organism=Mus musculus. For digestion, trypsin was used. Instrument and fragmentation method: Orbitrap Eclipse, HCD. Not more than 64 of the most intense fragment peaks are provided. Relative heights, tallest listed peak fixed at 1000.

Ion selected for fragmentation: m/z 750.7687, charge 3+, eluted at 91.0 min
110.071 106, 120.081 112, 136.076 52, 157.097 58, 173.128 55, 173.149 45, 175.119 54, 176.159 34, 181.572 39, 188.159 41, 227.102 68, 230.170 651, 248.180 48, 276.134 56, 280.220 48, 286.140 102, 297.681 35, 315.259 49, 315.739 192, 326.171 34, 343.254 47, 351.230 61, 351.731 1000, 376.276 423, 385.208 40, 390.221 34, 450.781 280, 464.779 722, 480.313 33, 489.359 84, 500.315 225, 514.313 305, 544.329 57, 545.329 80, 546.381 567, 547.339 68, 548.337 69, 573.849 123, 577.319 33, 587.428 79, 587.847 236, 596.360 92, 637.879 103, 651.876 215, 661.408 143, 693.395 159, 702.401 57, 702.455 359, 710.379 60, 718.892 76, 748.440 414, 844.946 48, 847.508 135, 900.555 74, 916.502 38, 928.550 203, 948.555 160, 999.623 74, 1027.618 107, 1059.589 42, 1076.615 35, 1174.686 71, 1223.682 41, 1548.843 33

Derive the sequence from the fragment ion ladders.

With m/z 750.7687 and charge 3+, the precursor has a neutral mass of 2249.284 Da.

y ions, from the C-terminus, starting at water plus a proton (19.018):
y1 376.276: +357.258 = K(+229.16)
y2 489.359: +113.083 = L/I
y3 546.381: +57.022 = G
y4 661.408: +115.027 = D
y5 748.440: +87.032 = S
y6 847.508: +99.068 = V
y7 948.555: +101.047 = T
y8 1076.615: +128.060 = Q
y9 1223.682: +147.067 = F
y 1548.843: +325.161 = a gap, not read here
From the last y ion up to MH+: 701.45 = perhaps D + K(+229.16), after taking off the terminal +229.16 (order unknown)

The b-ion series, read from the N-terminus, with a start of 1.007 (one proton):
b1 587.428: +586.421 = K(+229.16) with the terminal +229.16
b2 702.455: +115.027 = D
b4 928.550: +226.095 = perhaps E + P (order unknown)
b5 1027.618: +99.068 = V
b6 1174.686: +147.068 = F

These steps get as far as (+229.16)-K(+229.16)D[226.095 Da]VFQTVSDGLK(+229.16), leaving the gaps open. Any L could be I.

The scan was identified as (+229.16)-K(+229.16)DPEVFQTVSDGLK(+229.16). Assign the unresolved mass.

Gap 226.095 -> PE (226.095)
Whole peptide: calculated 2249.288 Da, measured 2249.284.

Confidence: 99%
Explained peaks: y1 at 376.276, y2 at 489.359, y3 at 546.381, y4 at 661.408, y5 at 748.440, y6 at 847.508, y7 at 948.555, y8 at 1076.615, y9 at 1223.682, y12 at 1548.843, b1 at 587.428, b2 at 702.455, b2^2 at 351.731, b4 at 928.550, b4^2 at 464.779, b5 at 1027.618, b5^2 at 514.313, b6 at 1174.686, b6^2 at 587.847, b7^2 at 651.876, b8^2 at 702.401, y8-17 at 1059.589, b8-18^2 at 693.395, a4 at 900.555, a5 at 999.623, PE internal at 227.102, FQ internal at 276.134, DGL internal at 286.140, PEV internal at 326.171, imm F at 120.081, intact tag at 230.170